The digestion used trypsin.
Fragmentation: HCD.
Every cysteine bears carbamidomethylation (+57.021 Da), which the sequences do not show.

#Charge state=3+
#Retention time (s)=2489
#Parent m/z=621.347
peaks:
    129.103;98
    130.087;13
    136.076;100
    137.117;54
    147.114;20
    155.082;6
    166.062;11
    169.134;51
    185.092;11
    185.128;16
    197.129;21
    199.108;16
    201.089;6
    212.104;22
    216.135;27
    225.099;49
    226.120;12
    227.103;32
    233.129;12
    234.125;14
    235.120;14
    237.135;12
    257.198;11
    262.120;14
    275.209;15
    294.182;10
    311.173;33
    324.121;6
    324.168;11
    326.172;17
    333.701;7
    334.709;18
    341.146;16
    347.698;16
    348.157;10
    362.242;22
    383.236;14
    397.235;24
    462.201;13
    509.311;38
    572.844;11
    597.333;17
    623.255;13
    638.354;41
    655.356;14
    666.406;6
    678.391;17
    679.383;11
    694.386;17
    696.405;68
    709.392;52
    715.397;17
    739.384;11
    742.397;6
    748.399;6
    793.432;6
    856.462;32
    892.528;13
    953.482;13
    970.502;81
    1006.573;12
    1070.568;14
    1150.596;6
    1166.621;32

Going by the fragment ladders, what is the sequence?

Precursor record: m/z 621.347 | charge 3+ | neutral mass 1861.019 Da.

Here is the y series, read from the C-terminus and starting from water plus a proton (19.018):
y1 147.114: +128.096 = K
y2 275.209: +128.095 = K
y3 362.242: +87.033 = S
y4 509.311: +147.069 = F
y5 638.354: +129.043 = E
y6 709.392: +71.038 = A
y7 856.462: +147.070 = F
y8 970.502: +114.040 = N
y10 1166.621: +196.119 = possibly P + V
MH+ - last y ion: 695.41 = a gap, not read here

Take a proton (1.007) as the start and read the b series from the N-terminus:
b2 257.198: +256.191 = perhaps K + K
b ion 597.333: +340.135 = a gap, not read here
b ion 696.405: +99.072 = V
b ion 892.528: +196.123 = possibly P + V
b ion 1006.573: +114.045 = N

From these steps alone: {256.191}{340.135}V{196.123}NFAEFSKK.

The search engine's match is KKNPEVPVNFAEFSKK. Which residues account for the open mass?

256.191 = KK (calculated 256.190)
340.135 = NPE (calculated 340.138)
196.123 = PV (calculated 196.121)
Peptide mass: 1861.010 Da (calculated).

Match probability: 99%
Fragment assignments: 147.114 (y1) | 275.209 (y2) | 362.242 (y3) | 509.311 (y4) | 638.354 (y5) | 709.392 (y6) | 856.462 (y7) | 970.502 (y8) | 1166.621 (y10) | 257.198 (b2) | 129.103 (b2++) | 597.333 (b5) | 696.405 (b6) | 397.235 (b7++) | 892.528 (b8) | 1006.573 (b9) | 130.087 (y1-NH3) | 953.482 (y8-NH3) | 678.391 (b6-H2O) | 679.383 (b6-NH3) | 169.134 (internal VP-CO) | 197.129 (internal VP) | 199.108 (internal PE-CO) | 201.089 (internal AE) | 212.104 (internal NP) | 216.135 (internal SK) | 227.103 (internal PE) | 234.125 (internal NF-CO) | 262.120 (internal NF) | 311.173 (internal PVN) | 326.172 (internal PEV) | 341.146 (internal NPE) | 348.157 (internal FAE) | 462.201 (internal NFAE)